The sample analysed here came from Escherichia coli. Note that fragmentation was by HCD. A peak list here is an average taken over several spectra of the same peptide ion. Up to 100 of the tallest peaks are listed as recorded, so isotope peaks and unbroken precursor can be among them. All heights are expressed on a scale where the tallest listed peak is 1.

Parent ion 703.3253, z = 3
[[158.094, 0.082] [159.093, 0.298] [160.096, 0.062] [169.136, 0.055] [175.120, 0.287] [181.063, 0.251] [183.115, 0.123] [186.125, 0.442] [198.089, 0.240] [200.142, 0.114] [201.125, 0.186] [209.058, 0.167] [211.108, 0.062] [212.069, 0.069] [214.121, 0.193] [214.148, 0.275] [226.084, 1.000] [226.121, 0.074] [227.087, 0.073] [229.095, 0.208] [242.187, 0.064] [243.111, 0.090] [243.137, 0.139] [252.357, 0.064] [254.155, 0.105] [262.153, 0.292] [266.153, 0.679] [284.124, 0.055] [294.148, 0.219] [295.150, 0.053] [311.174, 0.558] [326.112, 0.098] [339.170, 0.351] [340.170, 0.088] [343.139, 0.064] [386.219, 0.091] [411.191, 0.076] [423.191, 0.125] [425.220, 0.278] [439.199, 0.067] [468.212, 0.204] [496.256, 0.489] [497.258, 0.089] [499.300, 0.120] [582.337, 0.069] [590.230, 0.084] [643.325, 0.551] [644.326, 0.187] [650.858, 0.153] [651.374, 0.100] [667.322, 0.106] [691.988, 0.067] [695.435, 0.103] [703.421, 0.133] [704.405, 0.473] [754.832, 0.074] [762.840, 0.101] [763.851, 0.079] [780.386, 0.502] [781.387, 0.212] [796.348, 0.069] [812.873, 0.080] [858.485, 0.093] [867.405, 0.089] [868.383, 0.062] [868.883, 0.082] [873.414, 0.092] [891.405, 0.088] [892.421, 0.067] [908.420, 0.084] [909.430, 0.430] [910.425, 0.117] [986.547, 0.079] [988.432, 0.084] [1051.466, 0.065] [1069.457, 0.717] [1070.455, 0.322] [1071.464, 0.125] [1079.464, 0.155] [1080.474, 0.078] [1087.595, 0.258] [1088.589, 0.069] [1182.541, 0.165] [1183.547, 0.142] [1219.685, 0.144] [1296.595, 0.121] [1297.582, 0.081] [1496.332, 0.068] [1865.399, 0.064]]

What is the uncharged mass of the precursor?
2106.954 Da, obtained as 3 × (m/z − 1.00728).

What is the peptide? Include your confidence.
[Carbamidomethyl]-QGIEVNNNLC[Carbamidomethyl]EHFAYSR
Reliability: very high, 99%

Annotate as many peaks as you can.
226.084 [b2-NH3], 1069.457 [y8], 643.325 [y5], 780.386 [y6], 496.256 [y4], 186.125 [int(VN-CO)], 909.430 [y7], 339.170 [b3-NH3], 1070.455 [y8 isotope], 262.153 [y2], 175.120 [y1], 425.220 [y3], 781.387 [y6 isotope], 229.095 [int(NN)], 468.212 [b4-NH3], 214.121 [int(VN)], 644.326 [y5 isotope], 1182.541 [y9], 1183.547 [y9 isotope], 243.137 [int(IE)], 1071.464 [y8 2nd isotope], 1296.595 [y10], 910.425 [y7 isotope], 762.840 [y12++], 243.111 [b2], 497.258 [y4 isotope], 340.170 [b3-NH3 isotope], 908.420 [b8-H2O], 158.094 [a1], 868.883 [y14-NH3++ isotope], 1297.582 [y10 isotope], 227.087 [b2-NH3 isotope], 343.139 [int(NNN)], 868.383 [y14-NH3++]

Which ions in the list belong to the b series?
b2.

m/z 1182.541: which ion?
That peak, m/z 1182.541, is y9: the last 9 residues (LCEHFAYSR), charge 1+.